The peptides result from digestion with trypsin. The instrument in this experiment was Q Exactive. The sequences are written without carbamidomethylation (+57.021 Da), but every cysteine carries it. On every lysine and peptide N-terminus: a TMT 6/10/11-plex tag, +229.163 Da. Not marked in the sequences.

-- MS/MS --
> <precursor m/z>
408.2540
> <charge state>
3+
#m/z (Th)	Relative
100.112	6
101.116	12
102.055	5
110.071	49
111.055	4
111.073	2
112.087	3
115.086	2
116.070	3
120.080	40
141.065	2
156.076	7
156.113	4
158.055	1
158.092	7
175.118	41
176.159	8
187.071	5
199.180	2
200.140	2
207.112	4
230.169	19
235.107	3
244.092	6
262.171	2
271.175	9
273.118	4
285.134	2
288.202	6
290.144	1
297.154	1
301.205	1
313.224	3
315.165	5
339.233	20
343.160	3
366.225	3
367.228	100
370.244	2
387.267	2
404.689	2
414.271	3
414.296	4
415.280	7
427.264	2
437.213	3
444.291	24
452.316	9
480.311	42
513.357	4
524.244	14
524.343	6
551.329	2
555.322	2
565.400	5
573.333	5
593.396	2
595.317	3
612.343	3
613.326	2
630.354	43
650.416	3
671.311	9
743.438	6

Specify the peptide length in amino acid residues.
Number of residues: 9.

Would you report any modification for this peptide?
Negative.

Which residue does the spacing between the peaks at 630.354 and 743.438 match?
The step is 113.084; leucine or isoleucine (L/I) has residue mass 113.084 and matches it.

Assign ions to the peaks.
immonium E (102.055), immonium H (110.071), immonium H+i (111.073), immonium R-NH3 (112.087), y1-NH3 (158.092), y1 (175.118), internal GE (187.071), whole tag (230.169), internal GEG (244.092), y2-NH3 (271.175), y2 (288.202), a1 (339.233), internal GEGV (343.160), b1 (367.228), y3-NH3 (370.244), y3 (387.267), y4-NH3 (427.264), y4 (444.291), a2 (452.316), b2 (480.311), y5-H2O (555.322), a3 (565.400), y5 (573.333), b3 (593.396), y6-H2O (612.343), y6-NH3 (613.326), y6 (630.354), b4 (650.416), y7 (743.438)

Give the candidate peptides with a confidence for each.
HLLGEGVLR - 99%

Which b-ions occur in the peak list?
b1, b2, b3 and b4.

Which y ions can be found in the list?
y1, y2, y3, y4, y5, y6 and y7.

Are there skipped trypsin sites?
The peptide contains none.

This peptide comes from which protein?
C2 domain-containing protein (NEMVEDRAFT_v1g179227, A7RL62), residues 80 to 88.